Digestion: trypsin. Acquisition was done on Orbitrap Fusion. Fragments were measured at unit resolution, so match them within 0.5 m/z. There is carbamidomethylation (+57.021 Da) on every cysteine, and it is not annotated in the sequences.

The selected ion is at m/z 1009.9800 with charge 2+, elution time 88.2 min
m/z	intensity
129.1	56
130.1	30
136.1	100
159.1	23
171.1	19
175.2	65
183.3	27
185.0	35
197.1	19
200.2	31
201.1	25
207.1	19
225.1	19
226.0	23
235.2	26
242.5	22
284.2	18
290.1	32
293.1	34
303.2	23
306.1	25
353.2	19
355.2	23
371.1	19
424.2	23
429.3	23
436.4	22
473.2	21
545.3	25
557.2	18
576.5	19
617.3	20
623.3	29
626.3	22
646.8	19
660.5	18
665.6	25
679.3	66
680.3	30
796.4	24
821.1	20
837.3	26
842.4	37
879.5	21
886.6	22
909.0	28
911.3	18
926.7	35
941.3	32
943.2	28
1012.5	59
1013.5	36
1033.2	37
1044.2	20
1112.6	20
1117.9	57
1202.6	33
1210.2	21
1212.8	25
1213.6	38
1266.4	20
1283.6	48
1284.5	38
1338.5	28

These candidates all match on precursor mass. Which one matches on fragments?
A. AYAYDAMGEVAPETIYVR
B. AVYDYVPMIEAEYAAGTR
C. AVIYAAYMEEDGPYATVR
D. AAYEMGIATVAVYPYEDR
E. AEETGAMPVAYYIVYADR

D
The counts of b and y ions that match are 4 for A, 2 for B, 4 for C, 10 for D and 8 for E.

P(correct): 0.99
Marked peaks:
mz,ion
136.1,immonium Y
175.2,y1
290.1,y2
306.1,b3
623.3,b6
679.3,y5
680.3,y5 iso1
842.4,y6
941.3,y7
1012.5,y8
1013.5,y8 iso1
1283.6,y11
1284.5,y11 iso1